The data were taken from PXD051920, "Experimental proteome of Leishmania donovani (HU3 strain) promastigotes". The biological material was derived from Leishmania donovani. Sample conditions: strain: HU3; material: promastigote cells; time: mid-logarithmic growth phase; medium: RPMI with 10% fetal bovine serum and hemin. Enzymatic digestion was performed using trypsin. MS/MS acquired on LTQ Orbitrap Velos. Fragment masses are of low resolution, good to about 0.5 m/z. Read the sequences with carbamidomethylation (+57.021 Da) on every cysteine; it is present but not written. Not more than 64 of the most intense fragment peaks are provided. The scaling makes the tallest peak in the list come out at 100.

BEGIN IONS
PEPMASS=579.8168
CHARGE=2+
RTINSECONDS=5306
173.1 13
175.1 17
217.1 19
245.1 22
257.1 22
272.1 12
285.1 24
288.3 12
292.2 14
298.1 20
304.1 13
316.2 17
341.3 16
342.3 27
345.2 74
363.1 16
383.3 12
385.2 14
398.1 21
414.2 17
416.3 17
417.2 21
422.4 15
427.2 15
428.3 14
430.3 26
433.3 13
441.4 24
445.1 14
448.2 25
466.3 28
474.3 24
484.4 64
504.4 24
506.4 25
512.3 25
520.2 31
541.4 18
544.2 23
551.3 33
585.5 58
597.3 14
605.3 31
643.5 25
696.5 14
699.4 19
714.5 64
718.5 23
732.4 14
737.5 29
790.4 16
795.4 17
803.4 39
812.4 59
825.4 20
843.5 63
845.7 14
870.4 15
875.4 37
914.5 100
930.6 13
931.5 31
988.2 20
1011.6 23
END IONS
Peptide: FPAEETPIVR, 99%
Mass error: +9.5 ppm
Matched intensity: 36%
Cleavages seen: 7 of 9
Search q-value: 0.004
From protein: Elongation factor Tu GTP binding domain family protein (CGC20_39375, A0A3S7WV40)
Residues: 173-182
Taxon: Leishmania donovani
Observed mass: 1157.619 Da
Residues the ladder does not order: P7-V9
Fragment matches:
914.5,y(8)
484.4,y(4)
714.5,y(6)
843.5,y(7)
585.5,y(5)
506.4,y(9)++
1011.6,y(9)
245.1,b(2)
417.2,a(4)
298.1,b(3)-H2O
217.1,a(2)
316.2,b(3)
175.1,y(1)
422.4,y(7)++
427.2,b(4)-H2O
696.5,y(6)-H2O
445.1,b(4)
288.3,a(3)